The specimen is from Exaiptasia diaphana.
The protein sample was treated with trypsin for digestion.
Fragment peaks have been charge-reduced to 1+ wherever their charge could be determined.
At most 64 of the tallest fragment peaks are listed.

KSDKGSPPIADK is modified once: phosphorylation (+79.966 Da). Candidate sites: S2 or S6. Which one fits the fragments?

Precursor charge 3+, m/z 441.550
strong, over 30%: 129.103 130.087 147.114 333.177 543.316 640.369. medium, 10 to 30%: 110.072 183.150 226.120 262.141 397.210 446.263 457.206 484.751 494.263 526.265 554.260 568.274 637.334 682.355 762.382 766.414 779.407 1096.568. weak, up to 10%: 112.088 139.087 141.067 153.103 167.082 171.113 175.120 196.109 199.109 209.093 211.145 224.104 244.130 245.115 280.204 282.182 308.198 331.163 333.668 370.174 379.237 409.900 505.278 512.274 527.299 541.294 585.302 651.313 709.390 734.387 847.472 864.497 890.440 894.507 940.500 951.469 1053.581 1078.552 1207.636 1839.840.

The site is S6, that is, KSDKGS(ph)PPIADK. When tested against b3 at 331.163 and y10^2+ at 554.260, the placement at S6 holds and the placement at S2 does not.

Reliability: 0.99
Marked peaks: 147.114 [y1] | 262.141 [y2] | 333.177 [y3] | 446.263 [y4] | 543.316 [y5] | 640.369 [y6] | 554.260 [y10^2+] | 331.163 [b3] | 129.103 [y1-H2O] | 130.087 [y1-NH3] | 244.130 [y2-H2O] | 245.115 [y2-NH3] | 709.390 [y7-H3PO4] | 766.414 [y8-H3PO4] | 894.507 [y9-H3PO4] | 1096.568 [y11-H3PO4] | 199.109 [b2-NH3] | 585.302 [b6-H3PO4] | 682.355 [b7-H3PO4] | 779.407 [b8-H3PO4] | 1078.552 [b11-H3PO4] | 183.150 [internal PI-CO] | 211.145 [internal PI] | 282.182 [internal PIA] | 308.198 [internal PPI] | 379.237 [internal PPIA] | 397.210 [internal PIAD] | 494.263 [internal PPIAD]